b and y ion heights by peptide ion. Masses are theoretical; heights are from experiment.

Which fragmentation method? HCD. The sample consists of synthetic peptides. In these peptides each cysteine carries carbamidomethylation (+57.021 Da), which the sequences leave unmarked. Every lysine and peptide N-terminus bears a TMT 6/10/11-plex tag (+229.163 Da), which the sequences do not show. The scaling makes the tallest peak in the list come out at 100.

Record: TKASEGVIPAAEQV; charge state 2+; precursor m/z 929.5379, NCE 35
mz=118.086, int=1, id=y1
mz=246.145, int=10, id=y2
mz=331.218, int=1, id=b1
mz=375.187, int=2, id=y3
mz=446.225, int=1, id=y4
mz=566.342, int=100, id=b7++
mz=614.314, int=24, id=y6
mz=622.884, int=99, id=b8++
mz=671.411, int=7, id=b9++
mz=688.476, int=5, id=b2
mz=706.929, int=18, id=b10++
mz=727.398, int=2, id=y7
mz=742.448, int=6, id=b11++
mz=759.513, int=7, id=b3
mz=806.969, int=5, id=b12++
mz=846.545, int=3, id=b4
mz=870.998, int=2, id=b13++
mz=975.588, int=11, id=b5
mz=1032.609, int=22, id=b6
mz=1131.677, int=56, id=b7
mz=1244.761, int=43, id=b8
mz=1412.851, int=4, id=b10
mz=1483.888, int=2, id=b11
mz=1612.931, int=2, id=b12

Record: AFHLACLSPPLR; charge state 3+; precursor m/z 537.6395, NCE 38
mz=175.119, int=17, id=y1
mz=241.658, int=6, id=y4++
mz=288.203, int=1, id=y2
mz=293.171, int=100, id=b3++
mz=301.207, int=12, id=b1
mz=349.713, int=43, id=b4++
mz=385.232, int=32, id=b5++
mz=448.276, int=71, id=b2
mz=482.309, int=42, id=y4
mz=565.305, int=3, id=b8++
mz=569.341, int=47, id=y5
mz=585.335, int=87, id=b3
mz=682.425, int=25, id=y6
mz=698.419, int=8, id=b4
mz=769.456, int=7, id=b5
mz=842.455, int=35, id=y7
mz=913.492, int=32, id=y8
mz=929.486, int=1, id=b6
mz=1026.576, int=4, id=y9

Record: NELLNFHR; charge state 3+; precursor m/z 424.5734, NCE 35
mz=156.593, int=2, id=y2++
mz=175.119, int=21, id=y1
mz=230.127, int=2, id=y3++
mz=287.148, int=1, id=y4++
mz=312.178, int=11, id=y2
mz=344.213, int=20, id=b1
mz=459.246, int=16, id=y3
mz=473.256, int=100, id=b2
mz=573.289, int=34, id=y4
mz=586.340, int=43, id=b3
mz=686.373, int=12, id=y5
mz=699.424, int=7, id=b4
mz=813.467, int=3, id=b5

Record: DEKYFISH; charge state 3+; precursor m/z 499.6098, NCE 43
mz=156.077, int=100, id=y1
mz=243.109, int=24, id=y2
mz=345.197, int=17, id=b1
mz=356.193, int=1, id=y3
mz=416.252, int=57, id=b3++
mz=474.240, int=17, id=b2
mz=497.784, int=68, id=b4++
mz=571.318, int=40, id=b5++
mz=627.860, int=3, id=b6++
mz=831.498, int=3, id=b3
mz=994.561, int=2, id=b4
mz=1141.629, int=1, id=b5

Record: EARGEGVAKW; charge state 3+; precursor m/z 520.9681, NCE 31
mz=205.097, int=29, id=y1
mz=293.679, int=30, id=b3++
mz=359.213, int=20, id=b1
mz=386.711, int=43, id=b5++
mz=430.250, int=15, id=b2
mz=464.756, int=12, id=b7++
mz=562.355, int=63, id=y2
mz=601.846, int=76, id=y9++
mz=633.392, int=100, id=y3
mz=643.372, int=15, id=b4
mz=678.904, int=15, id=b9++
mz=732.461, int=20, id=y4
mz=789.482, int=55, id=y5
mz=975.546, int=23, id=y7
mz=999.542, int=15, id=b8

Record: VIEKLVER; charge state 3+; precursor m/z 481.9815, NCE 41
mz=175.119, int=100, id=y1
mz=304.162, int=7, id=y2
mz=329.239, int=30, id=b1
mz=403.230, int=9, id=y3
mz=437.290, int=12, id=y5++
mz=442.323, int=20, id=b2
mz=464.815, int=81, id=b4++
mz=501.811, int=8, id=y6++
mz=516.314, int=9, id=y4
mz=521.357, int=54, id=b5++
mz=558.353, int=24, id=y7++
mz=570.891, int=17, id=b6++
mz=571.365, int=24, id=b3
mz=635.413, int=24, id=b7++
mz=873.572, int=3, id=y5
mz=1002.615, int=4, id=y6
mz=1115.699, int=11, id=y7

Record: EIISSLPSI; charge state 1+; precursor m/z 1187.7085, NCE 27
mz=316.187, int=5, id=y3
mz=359.213, int=5, id=b1
mz=472.297, int=12, id=b2
mz=585.381, int=20, id=b3
mz=672.413, int=14, id=b4
mz=759.445, int=38, id=b5
mz=872.529, int=100, id=b6
mz=969.582, int=2, id=b7
mz=1056.614, int=4, id=b8

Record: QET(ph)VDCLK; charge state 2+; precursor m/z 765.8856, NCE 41
mz=358.229, int=67, id=b1
mz=376.276, int=100, id=y1
mz=487.271, int=40, id=b2
mz=489.360, int=20, id=y2
mz=649.390, int=66, id=y3
mz=764.417, int=24, id=y4
mz=863.486, int=16, id=y5

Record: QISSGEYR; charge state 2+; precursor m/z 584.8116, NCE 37
mz=175.119, int=81, id=y1
mz=338.182, int=100, id=y2
mz=358.229, int=34, id=b1
mz=471.313, int=19, id=b2
mz=558.345, int=12, id=b3
mz=698.310, int=19, id=y6
mz=702.398, int=22, id=b5
mz=811.394, int=28, id=y7
mz=831.441, int=75, id=b6

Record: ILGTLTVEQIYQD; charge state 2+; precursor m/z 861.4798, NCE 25
mz=262.103, int=100, id=y2
mz=425.167, int=78, id=y3
mz=727.492, int=33, id=b5
mz=828.539, int=65, id=b6
mz=927.608, int=86, id=b7
mz=1056.650, int=35, id=b8
mz=1184.709, int=85, id=b9
mz=1297.793, int=93, id=b10

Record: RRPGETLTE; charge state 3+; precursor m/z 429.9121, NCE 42
mz=148.060, int=100, id=y1
mz=249.108, int=27, id=y2
mz=271.690, int=12, id=b2++
mz=348.727, int=9, id=b4++
mz=386.271, int=7, id=b1
mz=413.248, int=71, id=b5++
mz=463.772, int=41, id=b6++
mz=520.314, int=9, id=b7++
mz=542.372, int=4, id=b2
mz=926.537, int=4, id=b6

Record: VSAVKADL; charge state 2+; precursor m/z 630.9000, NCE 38
mz=329.239, int=36, id=b1
mz=416.271, int=14, id=b2
mz=472.321, int=19, id=b5++
mz=487.308, int=20, id=b3
mz=507.839, int=11, id=b6++
mz=565.353, int=100, id=b7++
mz=586.376, int=21, id=b4
mz=675.424, int=14, id=y4
mz=774.492, int=7, id=y5
mz=845.529, int=6, id=y6
mz=932.561, int=27, id=y7

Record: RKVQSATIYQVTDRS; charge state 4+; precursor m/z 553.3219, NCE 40
mz=106.050, int=1, id=y1
mz=262.151, int=21, id=y2
mz=353.234, int=4, id=b5+++
mz=376.913, int=6, id=b6+++
mz=377.178, int=7, id=y3
mz=410.596, int=25, id=b7+++
mz=448.291, int=8, id=b8+++
mz=478.226, int=43, id=y4
mz=485.832, int=3, id=b4++
mz=502.645, int=1, id=b9+++
mz=529.348, int=8, id=b5++
mz=545.331, int=1, id=b10+++
mz=564.866, int=25, id=b6++
mz=577.294, int=41, id=y5
mz=615.390, int=100, id=b7++
mz=671.932, int=42, id=b8++
mz=705.353, int=22, id=y6
mz=753.464, int=14, id=b9++
mz=817.493, int=7, id=b10++
mz=868.416, int=12, id=y7
mz=1229.773, int=1, id=b7

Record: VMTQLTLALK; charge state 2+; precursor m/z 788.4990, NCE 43
mz=329.239, int=86, id=b1
mz=376.276, int=100, id=y1
mz=460.279, int=59, id=b2
mz=489.360, int=51, id=y2
mz=560.397, int=38, id=y3
mz=561.327, int=29, id=b3
mz=673.481, int=21, id=y4
mz=689.385, int=60, id=b4
mz=774.529, int=21, id=y5
mz=802.469, int=37, id=b5
mz=887.613, int=10, id=y6
mz=903.517, int=47, id=b6
mz=1016.601, int=14, id=b7
mz=1087.638, int=15, id=b8
mz=1116.719, int=9, id=y8